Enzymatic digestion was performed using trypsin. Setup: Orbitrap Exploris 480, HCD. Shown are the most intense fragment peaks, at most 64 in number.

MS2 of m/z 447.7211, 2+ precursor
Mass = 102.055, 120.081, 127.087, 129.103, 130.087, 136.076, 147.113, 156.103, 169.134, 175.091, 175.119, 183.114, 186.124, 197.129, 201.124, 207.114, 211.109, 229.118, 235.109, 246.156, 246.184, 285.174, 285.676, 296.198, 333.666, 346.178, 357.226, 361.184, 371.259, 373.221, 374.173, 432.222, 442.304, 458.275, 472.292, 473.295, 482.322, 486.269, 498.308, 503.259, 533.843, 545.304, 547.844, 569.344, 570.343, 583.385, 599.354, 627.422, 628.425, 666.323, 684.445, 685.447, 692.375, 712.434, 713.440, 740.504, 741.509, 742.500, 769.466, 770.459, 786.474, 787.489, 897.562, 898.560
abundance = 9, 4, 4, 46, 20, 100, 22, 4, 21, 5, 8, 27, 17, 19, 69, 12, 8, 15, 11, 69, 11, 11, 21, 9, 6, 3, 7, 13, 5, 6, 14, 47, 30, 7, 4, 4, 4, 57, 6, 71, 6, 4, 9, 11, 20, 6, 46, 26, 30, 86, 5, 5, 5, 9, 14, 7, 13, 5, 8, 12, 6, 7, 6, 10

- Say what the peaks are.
  175.119 = y1 +R, 246.156 = y2 +A, 361.184 = y3 +D, 432.222 = y4 +A, 503.259 = y5 +A, 666.323 = y6 +Y, 333.666 = y6^2, 229.118 = b2 +EV, 211.109 = b2-H2O, 374.173 = b3-H2O, 102.055 = a1, 201.124 = a2, 207.114 = YA-CO internal, 235.109 = YA internal, 136.076 = imm Y

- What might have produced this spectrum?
  EVYAADAR (0.99)

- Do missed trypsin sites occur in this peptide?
  The peptide contains none.

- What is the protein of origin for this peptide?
  Dissimilatory-type sulfite reductase subunit beta (dsrB, A0A6N7IRC3, Desulfofundulus thermobenzoicus), residues 325 to 332.